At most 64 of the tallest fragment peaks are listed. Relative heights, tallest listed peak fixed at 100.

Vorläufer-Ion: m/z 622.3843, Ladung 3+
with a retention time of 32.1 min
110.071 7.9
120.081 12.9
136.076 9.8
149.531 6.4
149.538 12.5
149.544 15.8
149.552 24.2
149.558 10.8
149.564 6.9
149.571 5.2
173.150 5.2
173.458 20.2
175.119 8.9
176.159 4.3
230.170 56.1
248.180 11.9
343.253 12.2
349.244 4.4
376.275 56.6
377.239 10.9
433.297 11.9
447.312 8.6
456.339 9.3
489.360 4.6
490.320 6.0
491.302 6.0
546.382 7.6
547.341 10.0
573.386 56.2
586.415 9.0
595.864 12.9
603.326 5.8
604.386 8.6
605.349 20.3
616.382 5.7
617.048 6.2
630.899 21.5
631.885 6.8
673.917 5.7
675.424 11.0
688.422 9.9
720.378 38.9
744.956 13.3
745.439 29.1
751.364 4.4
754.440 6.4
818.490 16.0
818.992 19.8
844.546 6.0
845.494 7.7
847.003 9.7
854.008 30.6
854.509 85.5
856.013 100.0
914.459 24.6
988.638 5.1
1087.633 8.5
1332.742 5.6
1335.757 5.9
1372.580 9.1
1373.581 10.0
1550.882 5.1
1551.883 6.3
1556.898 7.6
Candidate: [+229.1629]-FLDDLK[+229.1629]ALDK[+229.1629] (firm)
Intensity explained: 37%; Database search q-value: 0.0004; From protein: Syntaxin-binding protein 2 (STXBP2, Q15833); Protein positions: 576-585; Protein's organism: Homo sapiens; Measured neutral mass: 1864.131 Da; Residues the ladder does not order: L5-K6
Fragment ions: y1 376.275, y2 491.302, y3 604.386, y4 675.424, y6++ 573.386, y7++ 630.899, y9++ 744.956, b1 377.239, b2 490.320, b3 605.349, b4 720.378, b6++ 595.864, b9++ 745.439, a1 349.244, precursor-H2O+++ 616.382, immonium F 120.081, whole tag 230.170

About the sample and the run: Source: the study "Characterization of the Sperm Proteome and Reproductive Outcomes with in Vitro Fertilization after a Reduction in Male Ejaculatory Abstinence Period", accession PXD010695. Sample source (organism): Homo sapiens. The sample: material: sperm from semen; clinical group: normal. For digestion, trypsin was used. Measured on Orbitrap Fusion (HCD).